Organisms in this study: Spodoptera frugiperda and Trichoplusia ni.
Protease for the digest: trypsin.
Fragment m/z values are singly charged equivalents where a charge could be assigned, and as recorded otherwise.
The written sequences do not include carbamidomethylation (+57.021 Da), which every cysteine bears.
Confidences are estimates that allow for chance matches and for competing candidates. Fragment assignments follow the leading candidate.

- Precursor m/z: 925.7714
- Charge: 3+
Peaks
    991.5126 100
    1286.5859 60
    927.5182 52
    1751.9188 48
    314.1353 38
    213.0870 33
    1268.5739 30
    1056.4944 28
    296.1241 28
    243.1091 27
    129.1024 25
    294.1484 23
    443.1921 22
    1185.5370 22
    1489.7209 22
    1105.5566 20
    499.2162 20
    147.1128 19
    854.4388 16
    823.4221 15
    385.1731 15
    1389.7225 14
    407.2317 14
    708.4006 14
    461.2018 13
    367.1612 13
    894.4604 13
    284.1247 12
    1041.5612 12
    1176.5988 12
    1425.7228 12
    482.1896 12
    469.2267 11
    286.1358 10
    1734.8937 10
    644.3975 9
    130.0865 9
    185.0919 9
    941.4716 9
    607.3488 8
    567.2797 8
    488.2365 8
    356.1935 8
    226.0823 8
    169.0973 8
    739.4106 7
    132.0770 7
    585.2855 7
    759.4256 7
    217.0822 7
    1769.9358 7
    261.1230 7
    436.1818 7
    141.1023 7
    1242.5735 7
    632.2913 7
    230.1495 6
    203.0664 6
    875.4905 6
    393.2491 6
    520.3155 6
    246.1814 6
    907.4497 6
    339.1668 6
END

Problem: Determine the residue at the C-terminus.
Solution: Lysine, i.e. K.

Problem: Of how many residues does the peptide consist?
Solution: Number of residues: 26.

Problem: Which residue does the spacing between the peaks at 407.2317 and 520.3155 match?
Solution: The spacing of 113.0838 matches leucine or isoleucine (L/I), whose residue mass is 113.0841.

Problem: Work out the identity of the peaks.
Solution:
mz,ion
147.1128,y1+
294.1484,y2+
407.2317,y3+
520.3155,y4+
607.3488,y5+
708.4006,y6+
823.4221,y7+
894.4604,y8+
991.5126,y9+
1105.5566,y10+
1176.5988,y11+
1489.7209,y14+
739.4106,b7+
854.4388,b8+
941.4716,b9+
1056.4944,b10+
1185.5370,b11+
1286.5859,b12+
129.1024,y1-H2O+
130.0865,y1-NH3+
230.1495,y2-CH4SO+
644.3975,y6-CH4SO+
759.4256,y7-CH4SO+
927.5182,y9-CH4SO+
1041.5612,y10-CH4SO+
1425.7228,y14-CH4SO+
1268.5739,b12-H2O+
141.1023,int PA-CO
169.0973,int PA
185.0919,int PD-CO
203.0664,int DS
213.0870,int PD
217.0822,int DT
243.1091,int NQ
284.1247,int PAD
296.1241,int TPD-H2O
314.1353,int TPD
356.1935,int LNQ
385.1731,int PDTA
499.2162,int PDTAN
585.2855,int PADTSL

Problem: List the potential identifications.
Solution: {"KPLNQSADSDETPDTANPADTSLLM(ox)K": 0.99}

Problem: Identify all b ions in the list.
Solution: b7, b8, b9, b10, b11 and b12.

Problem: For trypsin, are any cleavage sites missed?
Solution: None were missed.

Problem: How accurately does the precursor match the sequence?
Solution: The m/z should be 925.7712 in theory, so the error is +0.3 ppm.